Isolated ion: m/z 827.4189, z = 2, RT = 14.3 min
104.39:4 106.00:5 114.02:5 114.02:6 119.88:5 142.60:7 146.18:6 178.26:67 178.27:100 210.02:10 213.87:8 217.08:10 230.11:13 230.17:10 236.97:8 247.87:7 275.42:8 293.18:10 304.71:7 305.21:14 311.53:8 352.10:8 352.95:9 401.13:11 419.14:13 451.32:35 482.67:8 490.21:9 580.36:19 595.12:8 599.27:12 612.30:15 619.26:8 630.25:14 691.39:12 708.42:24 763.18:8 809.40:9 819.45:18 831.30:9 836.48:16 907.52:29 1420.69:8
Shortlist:
  TDSDVTQAQQEK[+304.2071] | 99%
Monoisotopic mass: 1652.8178 Da
Cleavages seen: 8 of 11
From protein: Protein angel homolog 2 (Angel2, Q8K1C0)
Protein's organism: Mus musculus
Order taken from the database: T1-D2, S3-D4, V5-T6
Annotated peaks: {"451.32": "y1", "907.52": "y5", "708.42": "y3", "580.36": "y2", "819.45": "y4-NH3", "836.48": "y4", "305.21": "tag ion", "419.14": "b4", "691.39": "y3-NH3", "401.13": "b4-H2O", "217.08": "b2", "619.26": "b6"}

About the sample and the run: The material is from Mus musculus. Sample conditions: material: heart. Cleaved with trypsin. Acquisition details: instrument Orbitrap Fusion Lumos, fragmentation HCD.